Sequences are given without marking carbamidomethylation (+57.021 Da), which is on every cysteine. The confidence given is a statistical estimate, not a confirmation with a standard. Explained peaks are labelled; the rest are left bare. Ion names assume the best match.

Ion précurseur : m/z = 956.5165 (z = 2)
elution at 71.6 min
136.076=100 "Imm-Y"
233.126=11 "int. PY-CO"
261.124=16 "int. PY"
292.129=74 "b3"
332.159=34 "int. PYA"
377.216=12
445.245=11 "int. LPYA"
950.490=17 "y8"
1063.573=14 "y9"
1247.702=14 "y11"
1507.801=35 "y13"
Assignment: AGYLPYAIIDGYQQLVK (90%)
Mods: none
Molecular formula: C91H138N20O25
Calculated mass: 1911.0142 Da
Explained intensity: 96%
Bonds covered: 5 of 16
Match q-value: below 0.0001
Protein: Zinc dependent phospholipase C/S1-P1 nuclease-family protein (CCNA_01183, A0A0H3C6P5)
Location: 126-142
Observed mass: 1911.018 Da
Stretches of unproven order: A1-Y3, P5-Y6, A7-I8, D10-K17

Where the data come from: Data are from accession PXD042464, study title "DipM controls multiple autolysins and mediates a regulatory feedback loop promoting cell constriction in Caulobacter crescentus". The specimen is from Caulobacter vibrioides. Protease used: trypsin. MS instrument: Q Exactive Plus | fragmentation: HCD.